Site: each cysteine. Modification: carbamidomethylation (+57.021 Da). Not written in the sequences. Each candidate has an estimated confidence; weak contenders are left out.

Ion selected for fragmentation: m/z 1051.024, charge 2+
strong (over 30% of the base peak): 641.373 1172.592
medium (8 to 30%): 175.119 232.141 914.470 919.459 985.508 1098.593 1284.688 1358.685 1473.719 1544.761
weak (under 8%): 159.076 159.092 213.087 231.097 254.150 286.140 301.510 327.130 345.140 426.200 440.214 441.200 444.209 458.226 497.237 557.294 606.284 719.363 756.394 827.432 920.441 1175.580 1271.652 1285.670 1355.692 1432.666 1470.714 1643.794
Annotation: 175.12 is y_1, 641.37 is y_6, 756.39 is y_7, 827.43 is y_8, 914.47 is y_9, 985.51 is y_10, 1098.59 is y_11, 1284.69 is y_12, 1355.69 is y_13, 1470.71 is y_14, 231.10 is b_2, 213.09 is b_2-H2O, 441.20 is b_4-H2O, 327.13 is int(DPN), 345.14 is int(ASAD), 159.09 is immonium W
ID: ETLDATDAWLASADPNAALR - strong, 90%
Molecular formula: C90H141N25O33 | Matched intensity: 41% | Bonds covered: 11 of 19 | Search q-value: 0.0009 | Observed mass: 2100.033 Da | Order taken from the database: E1-T2, L3-T6, P15-L19

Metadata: The material is from Streptomyces peucetius subsp. caesius. Enzyme used for proteolysis: trypsin. Fragmentation: HCD; instrument: Q Exactive HF.